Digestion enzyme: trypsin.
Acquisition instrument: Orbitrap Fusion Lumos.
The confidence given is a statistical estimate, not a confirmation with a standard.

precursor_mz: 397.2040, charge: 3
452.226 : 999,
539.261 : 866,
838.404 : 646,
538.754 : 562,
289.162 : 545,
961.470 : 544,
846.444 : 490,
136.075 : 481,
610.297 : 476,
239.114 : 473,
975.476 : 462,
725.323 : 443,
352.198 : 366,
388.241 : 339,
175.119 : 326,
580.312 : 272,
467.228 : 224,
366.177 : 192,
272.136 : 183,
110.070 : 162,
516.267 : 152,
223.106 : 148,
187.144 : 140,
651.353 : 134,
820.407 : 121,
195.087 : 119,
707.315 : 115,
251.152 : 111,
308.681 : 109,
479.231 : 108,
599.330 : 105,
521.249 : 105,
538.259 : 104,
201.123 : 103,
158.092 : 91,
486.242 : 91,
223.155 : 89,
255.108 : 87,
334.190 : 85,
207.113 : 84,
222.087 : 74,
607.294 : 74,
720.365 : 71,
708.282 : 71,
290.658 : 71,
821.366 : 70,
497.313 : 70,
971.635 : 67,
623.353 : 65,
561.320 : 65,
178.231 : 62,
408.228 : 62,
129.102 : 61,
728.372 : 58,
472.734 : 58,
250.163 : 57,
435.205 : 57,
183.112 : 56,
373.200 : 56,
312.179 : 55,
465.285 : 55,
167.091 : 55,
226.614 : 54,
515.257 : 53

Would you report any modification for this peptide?
None to report.

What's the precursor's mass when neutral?
1188.590 Da, i.e. (m/z − 1.00728) × 3.

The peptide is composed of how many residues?
The peptide is 10 residues long.

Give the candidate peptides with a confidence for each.
LTHLDASYNR
Confidence: 0.99
Also possible: none in contention

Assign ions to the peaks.
110.070 H immonium; 136.075 Y immonium; 158.092 y1-NH3; 175.119 y1; 187.144 a2; 223.155 HL-CO internal; 226.614 y3 2+; 239.114 TH internal; 251.152 HL internal; 272.136 y2-NH3; 289.162 y2; 290.658 b5 2+; 334.190 b3-H2O; 352.198 b3; 366.177 HLD internal; 435.205 y3-NH3; 452.226 y3; 465.285 b4; 467.228 THLD internal; 479.231 y8-H2O 2+; 521.249 y4-H2O; 538.754 y9 2+; 539.261 y4; 580.312 b5; 610.297 y5; 623.353 a6; 651.353 b6; 707.315 y6-H2O; 708.282 y6-NH3; 720.365 b7-H2O; 725.323 y6; 820.407 y7-H2O; 821.366 y7-NH3; 838.404 y7; 975.476 y8

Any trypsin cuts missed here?
No missed sites.